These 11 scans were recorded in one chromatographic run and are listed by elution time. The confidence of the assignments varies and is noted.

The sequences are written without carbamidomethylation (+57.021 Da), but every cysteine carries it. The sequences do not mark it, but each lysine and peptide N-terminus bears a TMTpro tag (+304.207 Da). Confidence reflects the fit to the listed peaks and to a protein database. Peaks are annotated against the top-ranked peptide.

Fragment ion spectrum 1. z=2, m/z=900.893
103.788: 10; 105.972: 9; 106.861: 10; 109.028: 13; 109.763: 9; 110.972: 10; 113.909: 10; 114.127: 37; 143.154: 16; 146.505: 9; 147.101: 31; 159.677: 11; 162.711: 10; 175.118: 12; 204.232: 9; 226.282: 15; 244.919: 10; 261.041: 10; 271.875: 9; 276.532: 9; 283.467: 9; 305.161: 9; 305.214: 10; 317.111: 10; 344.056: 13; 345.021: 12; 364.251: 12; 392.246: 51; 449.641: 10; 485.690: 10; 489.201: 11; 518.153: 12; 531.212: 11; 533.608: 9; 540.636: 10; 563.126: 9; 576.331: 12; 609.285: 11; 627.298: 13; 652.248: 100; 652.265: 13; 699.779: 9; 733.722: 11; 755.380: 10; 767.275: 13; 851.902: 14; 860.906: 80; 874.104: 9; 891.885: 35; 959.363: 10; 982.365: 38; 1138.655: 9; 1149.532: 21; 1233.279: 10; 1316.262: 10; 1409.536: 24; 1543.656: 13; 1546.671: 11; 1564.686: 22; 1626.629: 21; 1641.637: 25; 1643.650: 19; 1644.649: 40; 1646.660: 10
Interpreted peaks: y1 +R 175.118 | y4 +SY[Phospho]F 652.248 | y5 +D 767.275 | y7 +NT 982.365 | y11 1409.536 | b1 +S 392.246 | b3 +PS 576.331 | b8 1149.532 | y2-17 305.161 | a1 364.251 | precursor-98(2+) 851.902 | precursor-18(2+) 891.885 | tag ion 305.214
Rank 1: SPSQDNTDSY[Phospho]FR
Chance of being right: 99%
Theoretical neutral mass: 1799.7688 Da
Explained intensity: 33%
Observed mass: 1799.771 Da

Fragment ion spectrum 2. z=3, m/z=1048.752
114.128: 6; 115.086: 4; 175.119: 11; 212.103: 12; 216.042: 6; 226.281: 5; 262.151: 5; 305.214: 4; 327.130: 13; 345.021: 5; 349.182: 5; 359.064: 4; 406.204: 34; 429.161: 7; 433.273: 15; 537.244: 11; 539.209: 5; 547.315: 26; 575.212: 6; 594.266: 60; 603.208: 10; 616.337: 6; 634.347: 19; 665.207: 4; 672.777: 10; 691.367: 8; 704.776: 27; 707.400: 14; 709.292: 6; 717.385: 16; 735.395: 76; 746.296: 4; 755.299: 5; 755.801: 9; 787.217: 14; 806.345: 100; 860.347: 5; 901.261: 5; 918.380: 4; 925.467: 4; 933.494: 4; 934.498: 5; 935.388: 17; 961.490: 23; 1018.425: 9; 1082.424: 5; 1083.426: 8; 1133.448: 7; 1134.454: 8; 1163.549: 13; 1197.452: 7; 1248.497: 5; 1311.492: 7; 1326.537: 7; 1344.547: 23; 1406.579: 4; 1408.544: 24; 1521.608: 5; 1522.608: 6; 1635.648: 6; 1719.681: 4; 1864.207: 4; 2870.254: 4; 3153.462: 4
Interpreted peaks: y1 +R 175.119 | y2 +S 262.151 | y3 +S 349.182 | y4 +G 406.204 | y5 +M 537.244 | y6 +G 594.266 | y7 +D 709.292 | y8 +P 806.345 | y9 +E 935.388 | y10 +M[Oxidation] 1082.424 | y11 +D 1197.452 | y12 +N 1311.492 | y13 +P 1408.544 | y13(2+) 704.776 | y14(2+) +T 755.299 | b1 +Q 433.273 | b2 +N 547.315 | b3 +S 634.347 | b4 +T 735.395 | b6 +PE 961.490 | b8 +SD 1163.549 | b9 +Y[Phospho] 1406.579 | b10 +D 1521.608 | b11 +N 1635.648 | y10-64 1018.425 | y11-64 1133.448 | y13-64 1344.547 | y13-64(2+) 672.777 | y14-18(2+) 746.296 | b3-18 616.337 | b4-18 717.385 | b12-17 1719.681 | a4 707.400 | a6 933.494 | int(PN) 212.103 | int(PND) 327.130 | int(DY[Phospho]) 359.064 | int(PESD) 429.161 | int(PNDM[Oxidation]E) 603.208 | int(PESDY[Phospho]D) 787.217 | imm. Y(ph) 216.042 | tag ion 305.214 | y11-64+i 1134.454 | b10+i 1522.608
Rank 1: QNSTPESDY[Phospho]DNTPNDM[Oxidation]EPDGMGSSR
Chance of being right: 99%
Theoretical neutral mass: 3143.2294 Da
Explained intensity: 86%
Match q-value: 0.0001
Observed mass: 3143.234 Da

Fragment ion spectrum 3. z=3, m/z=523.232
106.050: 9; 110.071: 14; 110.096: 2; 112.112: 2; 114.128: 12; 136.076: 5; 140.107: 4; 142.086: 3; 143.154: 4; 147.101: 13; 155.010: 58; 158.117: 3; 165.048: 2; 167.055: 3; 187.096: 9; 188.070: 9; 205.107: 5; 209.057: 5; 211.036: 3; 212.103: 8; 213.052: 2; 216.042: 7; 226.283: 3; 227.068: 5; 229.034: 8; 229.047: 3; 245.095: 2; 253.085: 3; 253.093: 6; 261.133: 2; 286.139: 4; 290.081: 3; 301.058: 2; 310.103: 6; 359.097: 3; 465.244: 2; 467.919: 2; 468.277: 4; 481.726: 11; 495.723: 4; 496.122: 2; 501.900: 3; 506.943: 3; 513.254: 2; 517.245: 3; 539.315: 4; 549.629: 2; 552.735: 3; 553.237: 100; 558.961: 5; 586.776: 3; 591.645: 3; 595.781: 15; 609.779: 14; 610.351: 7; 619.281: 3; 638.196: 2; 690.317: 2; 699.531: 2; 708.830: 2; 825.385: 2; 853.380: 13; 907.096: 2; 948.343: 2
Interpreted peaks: y1 +S 106.050 | y2 +M[Oxidation] 253.085 | b1 +Y 468.277 | b2 +A 539.315 | b3 +A 610.351 | b4 +Y[Phospho] 853.380 | b5(2+) +H 495.723 | b6(2+) +D 553.237 | b7(2+) +L 609.779 | y3-64 286.139 | a4 825.385 | precursor-64(3+) 501.900 | int(Y[Phospho]HD) 496.122 | imm. H 110.071 | imm. Y 136.076 | imm. Y(ph) 216.042
Rank 1: YAAY[Phospho]HDLPM[Oxidation]S
Chance of being right: 98%
Theoretical neutral mass: 1566.6750 Da
Explained intensity: 43%
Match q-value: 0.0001
Observed mass: 1566.674 Da

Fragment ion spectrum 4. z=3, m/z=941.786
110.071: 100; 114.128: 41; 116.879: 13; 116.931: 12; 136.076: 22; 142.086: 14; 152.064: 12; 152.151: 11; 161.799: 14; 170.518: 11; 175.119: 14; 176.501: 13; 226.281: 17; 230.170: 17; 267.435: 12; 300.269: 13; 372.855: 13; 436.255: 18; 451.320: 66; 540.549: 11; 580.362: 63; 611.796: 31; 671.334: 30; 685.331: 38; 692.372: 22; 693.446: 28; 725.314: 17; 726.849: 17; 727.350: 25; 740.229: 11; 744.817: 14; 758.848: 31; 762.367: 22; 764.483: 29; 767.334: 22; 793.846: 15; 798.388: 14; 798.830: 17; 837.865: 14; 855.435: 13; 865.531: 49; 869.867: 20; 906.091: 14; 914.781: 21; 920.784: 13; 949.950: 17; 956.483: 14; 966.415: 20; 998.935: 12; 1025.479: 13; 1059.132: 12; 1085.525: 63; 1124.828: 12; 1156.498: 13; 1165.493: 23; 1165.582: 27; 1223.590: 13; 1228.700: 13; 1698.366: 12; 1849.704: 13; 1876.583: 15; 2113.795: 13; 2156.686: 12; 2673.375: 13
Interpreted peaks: y1 +K 451.320 | y2 +E 580.362 | y3 +I 693.446 | y4 +A 764.483 | y5 +T 865.531 | y7 +GY[Phospho] 1165.582 | b1 +M 436.255 | b3 +QQ 692.372 | b4 +Y 855.435 | b5 +T 956.483 | b6 +E 1085.525 | b7(2+) +H 611.796 | b8(2+) +F 685.331 | b9(2+) +M[Oxidation] 758.848 | imm. H 110.071 | imm. Y 136.076
Rank 1: MQQYTEHFM[Oxidation]AAGY[Phospho]TAIEK
Chance of being right: 99%
Theoretical neutral mass: 2822.3306 Da
Explained intensity: 45%
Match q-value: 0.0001
Observed mass: 2822.336 Da

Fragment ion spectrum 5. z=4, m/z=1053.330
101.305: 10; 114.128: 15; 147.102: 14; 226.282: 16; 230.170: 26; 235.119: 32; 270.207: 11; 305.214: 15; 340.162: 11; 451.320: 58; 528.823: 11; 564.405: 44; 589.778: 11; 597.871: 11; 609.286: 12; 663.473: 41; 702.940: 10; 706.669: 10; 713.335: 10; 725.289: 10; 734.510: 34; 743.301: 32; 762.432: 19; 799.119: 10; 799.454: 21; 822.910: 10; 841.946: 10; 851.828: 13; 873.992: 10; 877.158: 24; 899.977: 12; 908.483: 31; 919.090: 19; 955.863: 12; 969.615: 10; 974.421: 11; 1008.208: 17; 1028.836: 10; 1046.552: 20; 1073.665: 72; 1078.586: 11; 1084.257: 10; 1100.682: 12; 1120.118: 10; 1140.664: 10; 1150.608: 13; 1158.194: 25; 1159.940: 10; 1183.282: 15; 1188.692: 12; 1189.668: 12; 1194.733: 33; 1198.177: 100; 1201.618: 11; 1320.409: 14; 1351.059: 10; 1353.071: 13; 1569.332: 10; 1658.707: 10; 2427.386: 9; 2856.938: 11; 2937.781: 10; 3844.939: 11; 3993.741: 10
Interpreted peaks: y1 +K 451.320 | y2 +L 564.405 | y3 +V 663.473 | y4 +A 734.510 | y7 +PNQ 1073.665 | y8 +D 1188.692 | y13(2+) 908.483 | b4 762.432 | b5 +K 1194.733 | b5(2+) 597.871 | b7(2+) +PL 702.940 | b8(2+) +K 919.090 | b9(2+) +T 969.615 | b11(2+) +Y[Phospho]V 1140.664 | b12(2+) +D 1198.177 | b12(3+) 799.119 | b14(3+) +PH 877.158 | b17(3+) +TYE 1008.208 | b18(2+) +D 1569.332 | b18(3+) 1046.552 | b22(3+) 1183.282 | y7-17(2+) 528.823 | y13-17(2+) 899.977 | b12-17(2+) 1189.668 | precursor-98(4+) 1028.836 | int(PH) 235.119 | int(PNQ) 340.162 | int(PHTYED) 743.301 | tag ion 305.214 | b12(3+)+i 799.454
Rank 1: SEQLKPLKTY[Phospho]VDPHTYEDPNQAVLK
Chance of being right: 90%
Runners-up: SEQLKPLKTYVDPHTY[Phospho]EDPNQAVLK, 10%
Theoretical neutral mass: 4209.2869 Da
Explained intensity: 65%
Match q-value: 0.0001
Observed mass: 4209.291 Da

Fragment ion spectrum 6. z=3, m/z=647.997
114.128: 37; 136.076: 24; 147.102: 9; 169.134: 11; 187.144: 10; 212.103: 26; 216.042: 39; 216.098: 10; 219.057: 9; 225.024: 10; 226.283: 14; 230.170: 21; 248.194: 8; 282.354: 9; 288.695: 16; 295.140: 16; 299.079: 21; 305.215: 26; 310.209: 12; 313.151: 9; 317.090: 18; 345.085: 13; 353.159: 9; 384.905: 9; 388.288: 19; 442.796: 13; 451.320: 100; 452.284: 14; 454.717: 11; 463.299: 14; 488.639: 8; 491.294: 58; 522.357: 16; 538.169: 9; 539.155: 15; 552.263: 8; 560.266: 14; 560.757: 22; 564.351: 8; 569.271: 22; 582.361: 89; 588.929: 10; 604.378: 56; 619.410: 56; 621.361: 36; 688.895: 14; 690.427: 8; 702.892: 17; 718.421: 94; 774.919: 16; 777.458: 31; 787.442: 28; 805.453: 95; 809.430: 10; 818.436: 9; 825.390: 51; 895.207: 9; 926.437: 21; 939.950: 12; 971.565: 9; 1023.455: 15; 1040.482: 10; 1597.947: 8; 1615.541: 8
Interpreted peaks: y1 +K 451.320 | y2 +M 582.361 | y3 +Y[Phospho] 825.390 | y4 +T 926.437 | y5 +N 1040.482 | y6(2+) +P 569.271 | b1 +W 491.294 | b2 +L 604.378 | b3 +N 718.421 | b4 +S 805.453 | y2-18 564.351 | y4-18(2+) 454.717 | y5-17 1023.455 | y6-18(2+) 560.266 | y6-17(2+) 560.757 | b4-18 787.442 | a1 463.299 | a3 690.427 | a4 777.458 | int(PN) 212.103 | int(NT) 216.098 | int(PNT-18) 295.140 | int(PNT) 313.151 | int(TY[Phospho]-28) 317.090 | int(TY[Phospho]) 345.085 | imm. Y 136.076 | imm. Y(ph) 216.042 | tag ion 305.215
Rank 1: WLNSPNTY[Phospho]MK
Chance of being right: 99%
Theoretical neutral mass: 1940.9717 Da
Explained intensity: 64%
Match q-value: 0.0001
Observed mass: 1940.969 Da

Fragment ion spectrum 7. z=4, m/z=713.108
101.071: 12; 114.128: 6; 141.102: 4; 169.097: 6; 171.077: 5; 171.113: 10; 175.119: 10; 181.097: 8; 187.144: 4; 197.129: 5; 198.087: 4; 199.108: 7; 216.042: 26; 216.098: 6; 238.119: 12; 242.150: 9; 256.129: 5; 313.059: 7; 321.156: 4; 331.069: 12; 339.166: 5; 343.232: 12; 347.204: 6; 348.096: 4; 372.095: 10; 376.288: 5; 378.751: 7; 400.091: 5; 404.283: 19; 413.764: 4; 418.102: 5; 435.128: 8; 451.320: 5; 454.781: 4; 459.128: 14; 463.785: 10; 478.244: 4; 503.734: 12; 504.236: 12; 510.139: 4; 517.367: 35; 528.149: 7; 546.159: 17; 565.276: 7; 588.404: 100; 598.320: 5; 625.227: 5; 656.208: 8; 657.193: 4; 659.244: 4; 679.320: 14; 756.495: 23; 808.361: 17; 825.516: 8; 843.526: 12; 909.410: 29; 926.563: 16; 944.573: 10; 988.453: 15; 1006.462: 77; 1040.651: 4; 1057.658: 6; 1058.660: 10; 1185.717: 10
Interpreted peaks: y1 +R 175.119 | y3 +TA 347.204 | y4 +M 478.244 | y5 +S 565.276 | y6 +N 679.320 | y7 +E 808.361 | y8 +T 909.410 | y9 +P 1006.462 | y9(2+) 503.734 | b1 +V 404.283 | b2 +L 517.367 | b3 +A 588.404 | b5 +PA 756.495 | b6 +S 843.526 | b7 +T 944.573 | b8 +L 1057.658 | b9 +Q 1185.717 | y9-18 988.453 | b6-18 825.516 | b7-18 926.563 | a1 376.288 | int(AP-28) 141.102 | int(AP) 169.097 | int(PT-28) 171.113 | int(PT-18) 181.097 | int(QS-18) 198.087 | int(PT) 199.108 | int(QS) 216.098 | int(PAS-18) 238.119 | int(LQ) 242.150 | int(PAS) 256.129 | int(SY[Phospho]-18) 313.059 | int(SY[Phospho]) 331.069 | int(Y[Phospho]Q) 372.095 | int(SSY[Phospho]-18) 400.091 | int(SSY[Phospho]) 418.102 | int(SY[Phospho]Q) 459.128 | int(QSSY[Phospho]) 546.159 | int(PASTLQ) 598.320 | imm. Q 101.071 | imm. Y(ph) 216.042 | y9(2+)+i 504.236
Rank 1: VLAPASTLQSSY[Phospho]QIPTENSMTAR
Chance of being right: 80%
Runners-up: VLAPASTLQSS[Phospho]YQIPTENSMTAR, 10%; VLAPASTLQS[Phospho]SYQIPTENSMTAR, 5%
Observed mass: 2848.403 Da

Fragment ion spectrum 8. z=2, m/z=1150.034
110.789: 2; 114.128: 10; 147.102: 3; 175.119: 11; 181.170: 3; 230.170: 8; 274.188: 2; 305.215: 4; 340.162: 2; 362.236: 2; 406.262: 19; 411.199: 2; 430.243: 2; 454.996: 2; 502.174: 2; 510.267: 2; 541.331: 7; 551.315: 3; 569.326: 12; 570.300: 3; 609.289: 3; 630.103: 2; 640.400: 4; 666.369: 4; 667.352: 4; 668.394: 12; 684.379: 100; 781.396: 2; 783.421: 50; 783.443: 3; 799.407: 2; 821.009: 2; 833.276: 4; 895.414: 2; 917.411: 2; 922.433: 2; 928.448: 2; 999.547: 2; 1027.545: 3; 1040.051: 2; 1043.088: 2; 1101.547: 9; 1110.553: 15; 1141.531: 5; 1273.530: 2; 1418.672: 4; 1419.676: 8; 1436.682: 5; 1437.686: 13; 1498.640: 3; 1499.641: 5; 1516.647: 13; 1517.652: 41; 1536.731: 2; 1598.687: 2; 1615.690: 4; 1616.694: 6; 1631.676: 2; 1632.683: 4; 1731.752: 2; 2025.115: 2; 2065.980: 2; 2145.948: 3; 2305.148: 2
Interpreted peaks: y1 +R 175.119 | y2 +V 274.188 | y6 684.379 | y7 +D 799.407 | y8 +E 928.448 | y12 1516.647 | y13 +D 1631.676 | b1 +T 406.262 | b2 +Y 569.326 | b3 +V 668.394 | b4 +D 783.421 | b6 +PF 1027.545 | b10 1615.690 | y5-17 570.300 | y6-17 667.352 | y7-18 781.396 | y12-18 1498.640 | b2-18 551.315 | a2 541.331 | a3 640.400 | a6 999.547 | precursor-17(2+) 1141.531 | int(PNQ) 340.162 | int(PNQA) 411.199 | int(PNQAV) 510.267 | int(PFTY[Phospho]ED) 833.276 | tag ion 305.215 | b10+i 1616.694
Rank 1: TYVDPFTY[Phospho]EDPNQAVR
Chance of being right: 75%
Runners-up: TYVDPFT[Phospho]YEDPNQAVR, 25%
Observed mass: 2298.053 Da

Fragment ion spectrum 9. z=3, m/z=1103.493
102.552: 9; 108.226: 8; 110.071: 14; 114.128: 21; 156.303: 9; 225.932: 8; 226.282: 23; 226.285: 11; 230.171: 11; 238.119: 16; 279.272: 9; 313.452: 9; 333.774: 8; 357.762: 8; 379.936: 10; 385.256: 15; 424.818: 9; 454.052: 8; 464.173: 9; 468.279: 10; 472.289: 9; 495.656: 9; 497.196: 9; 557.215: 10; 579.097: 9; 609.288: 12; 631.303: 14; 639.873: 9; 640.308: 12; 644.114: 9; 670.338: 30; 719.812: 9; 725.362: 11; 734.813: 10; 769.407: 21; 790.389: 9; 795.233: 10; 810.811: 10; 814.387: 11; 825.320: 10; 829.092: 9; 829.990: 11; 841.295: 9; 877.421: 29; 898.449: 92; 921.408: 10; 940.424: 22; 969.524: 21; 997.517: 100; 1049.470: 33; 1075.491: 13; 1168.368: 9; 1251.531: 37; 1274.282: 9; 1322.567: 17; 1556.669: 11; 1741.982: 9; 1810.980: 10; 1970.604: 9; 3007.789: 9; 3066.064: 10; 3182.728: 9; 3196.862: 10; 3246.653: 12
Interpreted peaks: y3 +PLR 385.256 | y4 +S 472.289 | y7 +GTC 790.389 | y8 +S 877.421 | y10 +GD 1049.470 | y12 +SD 1251.531 | y13 +A 1322.567 | y15 +SF 1556.669 | b1 +Y 468.279 | b3 +SD 670.338 | b4 +V 769.407 | b5 +E 898.449 | b6 +V 997.517 | a6 969.524
Rank 1: YSDVEVPASVTGY[Phospho]SFASDGDSGTCSPLR
Chance of being right: 60%
Runners-up: YSDVEVPAS[Phospho]VTGYSFASDGDSGTCSPLR, 15%; YSDVEVPASVT[Phospho]GYSFASDGDSGTCSPLR, 10%
Observed mass: 3307.457 Da

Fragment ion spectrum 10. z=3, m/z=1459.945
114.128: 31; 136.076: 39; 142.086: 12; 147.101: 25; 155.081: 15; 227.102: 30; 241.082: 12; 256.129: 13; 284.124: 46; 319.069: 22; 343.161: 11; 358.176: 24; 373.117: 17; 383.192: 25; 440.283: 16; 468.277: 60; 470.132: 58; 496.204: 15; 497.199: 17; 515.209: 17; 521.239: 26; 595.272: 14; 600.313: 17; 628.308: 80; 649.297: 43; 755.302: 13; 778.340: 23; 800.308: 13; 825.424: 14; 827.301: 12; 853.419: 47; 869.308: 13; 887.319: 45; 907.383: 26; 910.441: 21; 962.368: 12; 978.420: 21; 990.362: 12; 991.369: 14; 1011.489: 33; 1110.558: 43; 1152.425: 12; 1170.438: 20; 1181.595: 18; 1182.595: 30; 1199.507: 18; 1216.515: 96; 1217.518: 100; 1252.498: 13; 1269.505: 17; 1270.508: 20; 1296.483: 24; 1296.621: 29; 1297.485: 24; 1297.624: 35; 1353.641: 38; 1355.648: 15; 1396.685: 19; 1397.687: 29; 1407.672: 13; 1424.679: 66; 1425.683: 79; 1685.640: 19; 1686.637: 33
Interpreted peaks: y2 +GY[Phospho] 319.069 | y10 1296.483 | y13 +PEY 1685.640 | b1 +Y 468.277 | b2 +C 628.308 | b4 +PQ 853.419 | b5 +G 910.441 | b6 +T 1011.489 | b7 +V 1110.558 | b8 +A 1181.595 | b9 +D 1296.621 | b10 +G 1353.641 | b11 +A 1424.679 | a1 440.283 | a2 600.313 | a4 825.424 | a11 1396.685 | int(APS) 256.129 | int(PGE) 284.124 | int(VADG) 343.161 | int(YPP) 358.176 | int(DCP) 373.117 | int(PGEV) 383.192 | int(PDPGE) 496.204 | int(PSGTGD) 515.209 | int(YPPY) 521.239 | int(PDPGEV) 595.272 | int(PPYYQ) 649.297 | int(PPYYQE) 778.340 | imm. Y 136.076 | y10+i 1297.485 | b9+i 1297.624 | a11+i 1397.687 | b11+i 1425.683 | y13+i 1686.637
Rank 1: YCPQGTVADGAPSGTGDCPDPGEVPEYPPYYQEEAGY[Phospho]
Chance of being right: 80%
Runners-up: YCPQGTVADGAPSGTGDCPDPGEVPEY[Phospho]PPYYQEEAGY, 5%
Observed mass: 4376.813 Da

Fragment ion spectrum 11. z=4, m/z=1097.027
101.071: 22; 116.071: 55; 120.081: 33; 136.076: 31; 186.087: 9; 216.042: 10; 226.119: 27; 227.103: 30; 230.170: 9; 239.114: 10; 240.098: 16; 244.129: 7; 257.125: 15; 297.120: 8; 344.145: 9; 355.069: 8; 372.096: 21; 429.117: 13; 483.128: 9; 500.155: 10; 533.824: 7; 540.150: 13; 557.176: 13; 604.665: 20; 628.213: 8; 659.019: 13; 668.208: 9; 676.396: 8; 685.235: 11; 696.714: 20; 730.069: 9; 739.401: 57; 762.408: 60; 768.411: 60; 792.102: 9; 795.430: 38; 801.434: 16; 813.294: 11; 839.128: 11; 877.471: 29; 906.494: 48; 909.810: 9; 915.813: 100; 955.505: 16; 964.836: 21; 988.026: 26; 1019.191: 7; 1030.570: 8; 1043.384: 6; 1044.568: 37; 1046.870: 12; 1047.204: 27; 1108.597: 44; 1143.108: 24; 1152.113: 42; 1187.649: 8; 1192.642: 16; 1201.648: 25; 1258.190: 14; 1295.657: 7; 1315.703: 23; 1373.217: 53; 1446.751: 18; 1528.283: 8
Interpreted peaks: y1 +P 116.071 | y2 +Q 244.129 | b4(2+) 533.824 | b6(2+) +ER 676.396 | b10(2+) 906.494 | b10(3+) 604.665 | b11(2+) +Y 988.026 | b11(3+) 659.019 | b12(2+) +L 1044.568 | b12(3+) 696.714 | b13(2+) +Q 1108.597 | b13(3+) 739.401 | b14(2+) +S 1152.113 | b14(3+) 768.411 | b15(2+) +V 1201.648 | b15(3+) 801.434 | b16(2+) +L 1258.190 | b16(3+) 839.128 | b17(2+) +D 1315.703 | b17(3+) 877.471 | b18(2+) +D 1373.217 | b18(3+) 915.813 | b19(2+) +F 1446.751 | b19(3+) 964.836 | b20(2+) +Y 1528.283 | b20(3+) 1019.191 | y2-18 226.119 | y2-17 227.103 | b14-18(2+) 1143.108 | b15-18(2+) 1192.642 | int(GQ) 186.087 | int(QQ) 257.125 | int(LDD) 344.145 | int(QY[Phospho]) 372.096 | int(GQY[Phospho]) 429.117 | int(QY[Phospho]Q) 500.155 | int(GQY[Phospho]Q) 557.176 | int(QY[Phospho]QQ) 628.213 | imm. Q 101.071 | imm. F 120.081 | imm. Y 136.076 | imm. Y(ph) 216.042
Rank 1: EKAEERPTFDYLQSVLDDFYTATEGQY[Phospho]QQQP
Chance of being right: 80%
Runners-up: EKAEERPTFDYLQSVLDDFY[Phospho]TATEGQYQQQP, 15%
Observed mass: 4384.079 Da

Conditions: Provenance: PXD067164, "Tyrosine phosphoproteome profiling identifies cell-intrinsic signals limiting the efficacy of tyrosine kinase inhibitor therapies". Source species: Homo sapiens. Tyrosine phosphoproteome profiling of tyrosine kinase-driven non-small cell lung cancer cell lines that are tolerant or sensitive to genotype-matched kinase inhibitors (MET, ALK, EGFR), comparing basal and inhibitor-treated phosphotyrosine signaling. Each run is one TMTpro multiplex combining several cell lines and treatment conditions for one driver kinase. Proteins were cut into peptides with trypsin. Fragmentation by HCD; spectra measured on Orbitrap Exploris 480.